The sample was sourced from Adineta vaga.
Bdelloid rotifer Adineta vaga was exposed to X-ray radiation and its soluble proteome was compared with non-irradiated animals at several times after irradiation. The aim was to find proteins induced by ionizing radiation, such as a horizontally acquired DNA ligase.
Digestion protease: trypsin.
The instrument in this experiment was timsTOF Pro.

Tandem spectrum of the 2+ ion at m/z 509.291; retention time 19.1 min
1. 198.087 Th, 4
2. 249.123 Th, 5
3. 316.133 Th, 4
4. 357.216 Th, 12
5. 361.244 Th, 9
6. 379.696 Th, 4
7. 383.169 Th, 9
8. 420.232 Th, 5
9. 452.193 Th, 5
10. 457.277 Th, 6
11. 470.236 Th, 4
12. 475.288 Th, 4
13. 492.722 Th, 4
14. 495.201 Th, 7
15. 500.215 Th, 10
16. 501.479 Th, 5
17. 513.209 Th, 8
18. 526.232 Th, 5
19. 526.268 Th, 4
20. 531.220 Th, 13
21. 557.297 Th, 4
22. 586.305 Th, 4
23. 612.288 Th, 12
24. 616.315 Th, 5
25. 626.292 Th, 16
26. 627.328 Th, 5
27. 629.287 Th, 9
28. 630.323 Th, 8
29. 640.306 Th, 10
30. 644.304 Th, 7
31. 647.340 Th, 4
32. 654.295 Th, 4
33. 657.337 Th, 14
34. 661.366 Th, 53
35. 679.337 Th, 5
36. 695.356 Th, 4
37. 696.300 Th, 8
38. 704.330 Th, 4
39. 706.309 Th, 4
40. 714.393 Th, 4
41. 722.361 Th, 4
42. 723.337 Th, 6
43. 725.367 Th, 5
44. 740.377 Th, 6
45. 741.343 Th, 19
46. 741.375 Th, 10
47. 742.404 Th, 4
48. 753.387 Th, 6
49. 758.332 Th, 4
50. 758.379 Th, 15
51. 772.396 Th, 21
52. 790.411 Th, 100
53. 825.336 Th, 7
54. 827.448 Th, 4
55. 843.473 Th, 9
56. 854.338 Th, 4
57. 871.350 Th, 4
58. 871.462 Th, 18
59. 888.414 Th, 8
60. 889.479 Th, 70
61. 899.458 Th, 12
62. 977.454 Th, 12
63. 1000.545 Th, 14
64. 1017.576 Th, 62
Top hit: KVEWNTLK 0.99
Mods: none; Elemental formula: C47H76N12O13; Theoretical neutral mass: 1016.5655 Da; Share of listed intensity explained: 59%; Cleavages seen: 7 of 7; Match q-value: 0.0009; Neutral mass: 1016.567 Da; Order not fixed by the main ion series: none
Peaks accounted for:
1. 198.087 Th, 4 n/a
2. 249.123 Th, 5 n/a
3. 316.133 Th, 4 n/a
4. 357.216 Th, 12 b3
5. 361.244 Th, 9 y3
6. 379.696 Th, 4 b6²⁺
7. 383.169 Th, 9 n/a
8. 420.232 Th, 5 n/a
9. 452.193 Th, 5 n/a
10. 457.277 Th, 6 y4-H2O
11. 470.236 Th, 4 n/a
12. 475.288 Th, 4 y4
13. 492.722 Th, 4 n/a
14. 495.201 Th, 7 n/a
15. 500.215 Th, 10 n/a
16. 501.479 Th, 5 n/a
17. 513.209 Th, 8 n/a
18. 526.232 Th, 5 n/a
19. 526.268 Th, 4 b4-NH3
20. 531.220 Th, 13 int(EWNT)
21. 557.297 Th, 4 n/a
22. 586.305 Th, 4 n/a
23. 612.288 Th, 12 n/a
24. 616.315 Th, 5 n/a
25. 626.292 Th, 16 n/a
26. 627.328 Th, 5 n/a
27. 629.287 Th, 9 n/a
28. 630.323 Th, 8 n/a
29. 640.306 Th, 10 b5-NH3
30. 644.304 Th, 7 n/a
31. 647.340 Th, 4 n/a
32. 654.295 Th, 4 n/a
33. 657.337 Th, 14 b5
34. 661.366 Th, 53 y5
35. 679.337 Th, 5 n/a
36. 695.356 Th, 4 n/a
37. 696.300 Th, 8 n/a
38. 704.330 Th, 4 n/a
39. 706.309 Th, 4 n/a
40. 714.393 Th, 4 n/a
41. 722.361 Th, 4 n/a
42. 723.337 Th, 6 n/a
43. 725.367 Th, 5 n/a
44. 740.377 Th, 6 b6-H2O
45. 741.343 Th, 19 n/a
46. 741.375 Th, 10 n/a
47. 742.404 Th, 4 n/a
48. 753.387 Th, 6 n/a
49. 758.332 Th, 4 n/a
50. 758.379 Th, 15 b6
51. 772.396 Th, 21 y6-H2O
52. 790.411 Th, 100 y6
53. 825.336 Th, 7 n/a
54. 827.448 Th, 4 n/a
55. 843.473 Th, 9 a7
56. 854.338 Th, 4 n/a
57. 871.350 Th, 4 n/a
58. 871.462 Th, 18 b7
59. 888.414 Th, 8 n/a
60. 889.479 Th, 70 y7
61. 899.458 Th, 12 n/a
62. 977.454 Th, 12 n/a
63. 1000.545 Th, 14 n/a
64. 1017.576 Th, 62 parent